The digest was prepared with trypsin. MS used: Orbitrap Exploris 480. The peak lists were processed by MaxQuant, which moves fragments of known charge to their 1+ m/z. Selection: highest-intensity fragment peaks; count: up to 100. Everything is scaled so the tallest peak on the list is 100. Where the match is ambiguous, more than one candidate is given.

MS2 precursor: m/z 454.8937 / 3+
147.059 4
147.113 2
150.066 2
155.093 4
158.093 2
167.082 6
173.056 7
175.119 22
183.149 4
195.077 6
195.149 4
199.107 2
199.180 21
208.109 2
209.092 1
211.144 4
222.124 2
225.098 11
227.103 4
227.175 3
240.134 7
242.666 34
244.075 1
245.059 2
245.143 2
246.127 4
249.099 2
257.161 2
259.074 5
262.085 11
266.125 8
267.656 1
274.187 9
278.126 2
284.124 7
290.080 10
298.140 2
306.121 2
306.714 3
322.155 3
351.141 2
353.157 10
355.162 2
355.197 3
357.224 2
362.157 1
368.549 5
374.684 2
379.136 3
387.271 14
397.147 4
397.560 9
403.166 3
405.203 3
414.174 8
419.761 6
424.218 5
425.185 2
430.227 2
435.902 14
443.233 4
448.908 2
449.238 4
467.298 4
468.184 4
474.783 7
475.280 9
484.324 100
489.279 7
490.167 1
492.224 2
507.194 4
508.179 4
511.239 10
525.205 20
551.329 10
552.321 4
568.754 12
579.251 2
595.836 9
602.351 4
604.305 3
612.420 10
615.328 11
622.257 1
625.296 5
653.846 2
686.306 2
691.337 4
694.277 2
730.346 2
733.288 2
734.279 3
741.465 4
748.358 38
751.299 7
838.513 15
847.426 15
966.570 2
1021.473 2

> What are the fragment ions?
| m/z | ion |
|---|---|
| 175.119 | y1+ +R |
| 489.279 | y4+ +GKE |
| 245.143 | y4++ |
| 604.305 | y5+ +D |
| 691.337 | y6+ +S |
| 748.358 | y7+ +G |
| 374.684 | y7++ |
| 847.426 | y8+ +V |
| 424.218 | y8++ |
| 1021.473 | y9+ +C[Propionamide] |
| 511.239 | y9++ |
| 568.754 | y10++ +D |
| 625.296 | y11++ +I |
| 227.175 | b2+ +II |
| 158.093 | y1-NH3+ |
| 730.346 | y7-H2O+ |
| 199.180 | a2+ |
| 403.166 | IDC[Propionamide] internal |

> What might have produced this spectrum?
- IIDC[Propionamide]VGSDGKER (confidence 90%)

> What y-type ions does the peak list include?
y1, y4, y5, y6, y7, y8, y9, y10 and y11.

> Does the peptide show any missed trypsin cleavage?
1, on the C-terminal side of K10.